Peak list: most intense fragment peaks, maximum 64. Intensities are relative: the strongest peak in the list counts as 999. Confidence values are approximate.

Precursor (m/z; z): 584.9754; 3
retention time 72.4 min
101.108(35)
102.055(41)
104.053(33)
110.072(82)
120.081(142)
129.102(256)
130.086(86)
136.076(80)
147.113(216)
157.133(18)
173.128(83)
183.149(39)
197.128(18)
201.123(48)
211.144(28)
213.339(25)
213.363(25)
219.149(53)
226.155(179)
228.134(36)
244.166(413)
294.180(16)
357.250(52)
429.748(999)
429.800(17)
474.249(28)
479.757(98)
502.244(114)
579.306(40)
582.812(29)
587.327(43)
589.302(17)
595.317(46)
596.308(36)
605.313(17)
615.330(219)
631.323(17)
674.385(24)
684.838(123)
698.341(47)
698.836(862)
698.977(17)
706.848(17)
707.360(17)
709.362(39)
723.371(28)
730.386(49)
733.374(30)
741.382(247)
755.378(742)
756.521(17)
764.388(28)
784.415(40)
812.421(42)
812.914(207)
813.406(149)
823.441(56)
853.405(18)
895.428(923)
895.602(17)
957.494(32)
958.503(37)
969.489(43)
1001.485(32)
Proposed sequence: [Gln->pyro-Glu]-QLVRDNADLRCELPK (prob. 99%)
Calculated monoisotopic mass: 1751.8989 Da
Error: +3.1 ppm
Share of listed intensity explained: 68%
Cleavages seen: 7 of 14
Explained peaks:
429.748	y7 2+
895.428	b8
698.836	b12 2+
755.378	b13 2+
244.166	y2
129.102	y1-H2O
147.113	y1
226.155	y2-H2O
502.244	int(LRCE)
130.086	y1-NH3
357.250	y3
595.317	b5
102.055	immonium E
183.149	int(LP-CO)
709.362	b6
101.108	immonium K
582.812	b10 2+
211.144	int(LP)
197.128	a2
706.848	y12-NH3 2+
589.302	y5

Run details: This one is from Mus musculus. Sample details: strain: C57BL/10J; extract: SDS lysate, MED FASP LysC and trypsin digest. Enzyme: trypsin. Tandem mass spectra were obtained on Q Exactive HF by means of HCD fragmentation.